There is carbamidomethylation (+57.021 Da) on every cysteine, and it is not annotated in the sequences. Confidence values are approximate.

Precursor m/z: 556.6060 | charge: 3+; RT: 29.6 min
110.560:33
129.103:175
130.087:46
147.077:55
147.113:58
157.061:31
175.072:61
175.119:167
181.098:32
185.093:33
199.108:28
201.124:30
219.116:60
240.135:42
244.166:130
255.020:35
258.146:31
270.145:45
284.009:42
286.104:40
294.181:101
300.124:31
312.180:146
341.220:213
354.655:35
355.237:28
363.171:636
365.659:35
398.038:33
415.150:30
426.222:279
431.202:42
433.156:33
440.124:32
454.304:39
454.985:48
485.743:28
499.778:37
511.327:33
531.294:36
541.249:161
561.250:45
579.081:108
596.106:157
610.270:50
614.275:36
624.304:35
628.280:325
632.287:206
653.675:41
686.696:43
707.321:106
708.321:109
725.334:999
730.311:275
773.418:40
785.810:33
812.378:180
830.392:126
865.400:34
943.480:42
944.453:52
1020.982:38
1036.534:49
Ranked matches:
#1 SSEEKAPTLPSDNHR: high, 99%
Monoisotopic mass: 1666.7911 Da
Intensity explained: 63%
From protein: Ataxin-1 (ATXN1, P54253)
Protein positions: 25-39
Measured neutral mass: 1666.796 Da
Stretches of unproven order: P7-T8
Annotation:
110.560:33 <unknown>
129.103:175 <unknown>
130.087:46 <unknown>
147.077:55 <a2>
147.113:58 <unknown>
157.061:31 <b2-H2O>
175.072:61 <b2>
175.119:167 <y1>
181.098:32 <int. PT-H2O>
185.093:33 <int. PS>
199.108:28 <int. PT>
201.124:30 <unknown>
219.116:60 <unknown>
240.135:42 <int. EK-H2O>
244.166:130 <unknown>
255.020:35 <unknown>
258.146:31 <int. EK>
270.145:45 <int. APT>
284.009:42 <unknown>
286.104:40 <b3-H2O>
294.181:101 <unknown>
300.124:31 <unknown>
312.180:146 <y2>
341.220:213 <unknown>
354.655:35 <y6-NH3(2+)>
355.237:28 <unknown>
363.171:636 <y6(2+)>
365.659:35 <unknown>
398.038:33 <unknown>
415.150:30 <b4-H2O>
426.222:279 <y3>
431.202:42 <unknown>
433.156:33 <b4>
440.124:32 <unknown>
454.304:39 <unknown>
454.985:48 <unknown>
485.743:28 <unknown>
499.778:37 <unknown>
511.327:33 <unknown>
531.294:36 <unknown>
541.249:161 <y4>
561.250:45 <b5>
579.081:108 <unknown>
596.106:157 <unknown>
610.270:50 <y5-H2O>
614.275:36 <b6-H2O>
624.304:35 <unknown>
628.280:325 <y5>
632.287:206 <b6>
653.675:41 <unknown>
686.696:43 <unknown>
707.321:106 <y6-H2O>
708.321:109 <unknown>
725.334:999 <y6>
730.311:275 <unknown>
773.418:40 <unknown>
785.810:33 <unknown>
812.378:180 <b8-H2O>
830.392:126 <b8>
865.400:34 <unknown>
943.480:42 <b9>
944.453:52 <unknown>
1020.982:38 <unknown>
1036.534:49 <unknown>

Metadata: In terms of species, the sample is from Homo sapiens. Proteins were cut into peptides with trypsin. The fragments were produced by HCD.